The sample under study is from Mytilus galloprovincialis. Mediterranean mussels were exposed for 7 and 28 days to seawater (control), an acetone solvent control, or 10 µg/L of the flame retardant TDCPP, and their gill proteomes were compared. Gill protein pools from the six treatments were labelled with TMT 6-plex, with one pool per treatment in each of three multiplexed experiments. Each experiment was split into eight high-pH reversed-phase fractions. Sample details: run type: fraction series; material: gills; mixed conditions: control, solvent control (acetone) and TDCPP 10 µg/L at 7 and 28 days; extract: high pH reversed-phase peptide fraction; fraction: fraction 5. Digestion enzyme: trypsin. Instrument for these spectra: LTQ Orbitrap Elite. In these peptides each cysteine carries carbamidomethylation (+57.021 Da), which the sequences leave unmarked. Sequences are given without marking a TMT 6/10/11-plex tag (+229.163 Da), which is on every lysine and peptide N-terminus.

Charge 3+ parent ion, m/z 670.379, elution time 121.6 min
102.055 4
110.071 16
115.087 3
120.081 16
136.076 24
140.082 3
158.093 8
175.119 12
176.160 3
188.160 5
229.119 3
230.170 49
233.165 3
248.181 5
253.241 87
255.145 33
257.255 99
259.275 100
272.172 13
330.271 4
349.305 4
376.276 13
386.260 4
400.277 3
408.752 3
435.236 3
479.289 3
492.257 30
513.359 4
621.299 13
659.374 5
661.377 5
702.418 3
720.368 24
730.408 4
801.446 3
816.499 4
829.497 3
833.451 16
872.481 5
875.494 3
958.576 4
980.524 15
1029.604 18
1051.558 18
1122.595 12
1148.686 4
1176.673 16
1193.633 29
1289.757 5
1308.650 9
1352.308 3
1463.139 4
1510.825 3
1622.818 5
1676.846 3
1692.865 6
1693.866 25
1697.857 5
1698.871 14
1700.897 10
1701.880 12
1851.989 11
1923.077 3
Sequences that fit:
* NKDAAAFIVEGYPR [almost certain]
Theoretical neutral mass: 2008.1148 Da | Bond coverage: 12 of 13 | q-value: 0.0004 | Protein: adenylate kinase (MGAL_10B065799, A0A8B6BEU5) | Taxon: Mytilus galloprovincialis | Measured neutral mass: 2008.115 Da
Assigned peaks:
102.055 4 Imm-E
110.071 16 none
115.087 3 none
120.081 16 Imm-F
136.076 24 Imm-Y
140.082 3 none
158.093 8 y1-NH3+
175.119 12 y1+
176.160 3 none
188.160 5 none
229.119 3 none
230.170 49 cleaved tag
233.165 3 none
248.181 5 none
253.241 87 none
255.145 33 y2-NH3+
257.255 99 none
259.275 100 none
272.172 13 y2+
330.271 4 none
349.305 4 none
376.276 13 none
386.260 4 none
400.277 3 none
408.752 3 b3++
435.236 3 y3+
479.289 3 none
492.257 30 y4+
513.359 4 none
621.299 13 y5+
659.374 5 none
661.377 5 none
702.418 3 none
720.368 24 y6+
730.408 4 none
801.446 3 none
816.499 4 b3+
829.497 3 none
833.451 16 y7+
872.481 5 none
875.494 3 none
958.576 4 b5+
980.524 15 y8+
1029.604 18 b6+
1051.558 18 y9+
1122.595 12 y10+
1148.686 4 a7+
1176.673 16 b7+
1193.633 29 y11+
1289.757 5 b8+
1308.650 9 y12+
1352.308 3 none
1463.139 4 none
1510.825 3 none
1622.818 5 none
1676.846 3 none
1692.865 6 none
1693.866 25 none
1697.857 5 none
1698.871 14 none
1700.897 10 none
1701.880 12 none
1851.989 11 none
1923.077 3 none